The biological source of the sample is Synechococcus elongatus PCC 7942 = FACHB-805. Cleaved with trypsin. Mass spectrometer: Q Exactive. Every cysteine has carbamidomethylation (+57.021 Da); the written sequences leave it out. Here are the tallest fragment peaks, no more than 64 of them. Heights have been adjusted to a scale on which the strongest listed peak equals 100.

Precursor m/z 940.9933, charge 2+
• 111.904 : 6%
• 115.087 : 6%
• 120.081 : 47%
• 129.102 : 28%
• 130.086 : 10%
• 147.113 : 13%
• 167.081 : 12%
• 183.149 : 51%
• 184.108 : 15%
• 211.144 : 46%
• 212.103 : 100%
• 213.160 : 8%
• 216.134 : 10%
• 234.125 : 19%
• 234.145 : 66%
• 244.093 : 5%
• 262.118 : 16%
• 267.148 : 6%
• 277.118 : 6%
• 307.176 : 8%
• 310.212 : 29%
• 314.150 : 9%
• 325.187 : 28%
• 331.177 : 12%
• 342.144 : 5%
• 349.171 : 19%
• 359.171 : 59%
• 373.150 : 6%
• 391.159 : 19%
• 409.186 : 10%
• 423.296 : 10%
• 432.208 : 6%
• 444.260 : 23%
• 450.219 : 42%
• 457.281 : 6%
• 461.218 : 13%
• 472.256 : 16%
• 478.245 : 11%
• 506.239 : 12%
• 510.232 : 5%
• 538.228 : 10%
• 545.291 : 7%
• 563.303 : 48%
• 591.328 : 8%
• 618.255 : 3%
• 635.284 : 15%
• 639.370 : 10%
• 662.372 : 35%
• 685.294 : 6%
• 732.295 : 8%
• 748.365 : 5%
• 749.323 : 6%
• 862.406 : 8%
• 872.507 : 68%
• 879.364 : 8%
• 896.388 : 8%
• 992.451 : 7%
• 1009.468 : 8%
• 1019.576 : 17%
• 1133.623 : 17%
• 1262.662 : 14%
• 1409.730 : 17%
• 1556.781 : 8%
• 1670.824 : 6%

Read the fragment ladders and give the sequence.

Precursor record: m/z 940.9933 | charge 2+ | neutral mass 1879.972 Da.

Starting from water plus a proton (19.018), the y series reads from the C-terminus:
y1 147.113: +128.095 = K
y2 234.145: +87.032 = S
y3 349.171: +115.026 = D
y4 450.219: +101.048 = T
y5 563.303: +113.084 = L/I
y6 662.372: +99.069 = V
y8 872.507: +210.135 = possibly L/I + P (order not shown)
y9 1019.576: +147.069 = F
y10 1133.623: +114.047 = N
y11 1262.662: +129.039 = E
y12 1409.730: +147.068 = F
MH+ exceeds the last y ion by 471.25, corresponding to an unresolved gap

The b ions, taken from the N-terminus, build up from a proton (1.007):
b2 211.144: +210.137 = possibly L/I + P (order not shown)
b3 325.187: +114.043 = N
b4 472.256: +147.069 = F
b6 748.365: +276.109 = possibly E + F (order not shown)
b7 862.406: +114.041 = N
b8 1009.468: +147.062 = F

That gives {210.137}NFFENF{210.135}VLTDSK; these steps do not settle the rest. L = Leu or Ile.

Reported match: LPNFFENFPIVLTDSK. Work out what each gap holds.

LP accounts for the 210.137 gap (calc. 210.137).
PI accounts for the 210.135 gap (calc. 210.137).
Peptide mass: 1879.972 Da (calculated).

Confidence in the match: 0.99
Identified fragments: 120.081 is F immonium | 129.102 is y1-H2O | 130.086 is y1-NH3 | 147.113 is y1 | 183.149 is a2 | 184.108 is int PN-CO | 211.144 is b2 | 212.103 is int PN | 213.160 is int IV | 216.134 is y2-H2O | 234.125 is int NF-CO | 234.145 is y2 | 244.093 is int EN | 262.118 is int NF | 277.118 is int FE | 307.176 is b3-H2O | 310.212 is int PIV | 325.187 is b3 | 349.171 is y3 | 359.171 is int PNF | 373.150 is int FEN-H2O | 391.159 is int FEN | 409.186 is int NFF | 423.296 is int PIVL | 432.208 is y4-H2O | 444.260 is a4 | 450.219 is y4 | 457.281 is int FPIV | 472.256 is b4 | 506.239 is int PNFF | 538.228 is int NFFE | 545.291 is y5-H2O | 563.303 is y5 | 635.284 is int PNFFE | 639.370 is int PIVLTD | 662.372 is y6 | 748.365 is b6 | 749.323 is int PNFFEN | 862.406 is b7 | 872.507 is y8 | 992.451 is b8-NH3 | 1009.468 is b8 | 1019.576 is y9 | 1133.623 is y10 | 1262.662 is y11 | 1409.730 is y12